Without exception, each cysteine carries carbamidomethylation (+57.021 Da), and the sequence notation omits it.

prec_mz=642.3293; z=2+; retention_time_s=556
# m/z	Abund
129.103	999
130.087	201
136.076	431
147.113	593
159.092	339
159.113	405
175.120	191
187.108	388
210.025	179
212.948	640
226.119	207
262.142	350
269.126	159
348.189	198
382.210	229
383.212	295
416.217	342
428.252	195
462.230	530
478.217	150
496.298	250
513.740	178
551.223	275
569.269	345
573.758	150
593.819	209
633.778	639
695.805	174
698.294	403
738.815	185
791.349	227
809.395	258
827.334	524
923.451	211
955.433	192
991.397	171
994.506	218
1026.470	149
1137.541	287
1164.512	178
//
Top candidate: RIHCLENVDK - 0.65; else another sequence or form - 0.35
Precursor neutral mass: 1282.644 Da
Peak identities: 129.103 y1-18, 147.113 y1, 462.230 b7^2+, 262.142 y2, 569.269 b9^2+, 1137.541 b9, 809.395 b6, 923.451 b7, 130.087 y1-17

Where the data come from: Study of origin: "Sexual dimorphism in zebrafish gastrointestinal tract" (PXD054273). The sample was obtained from Danio rerio. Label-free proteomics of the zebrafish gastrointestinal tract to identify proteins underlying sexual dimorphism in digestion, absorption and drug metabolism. Sample conditions: material: gastrointestinal tract. The enzyme used for digestion was trypsin. MS instrument: Q Exactive HF | fragmentation: HCD.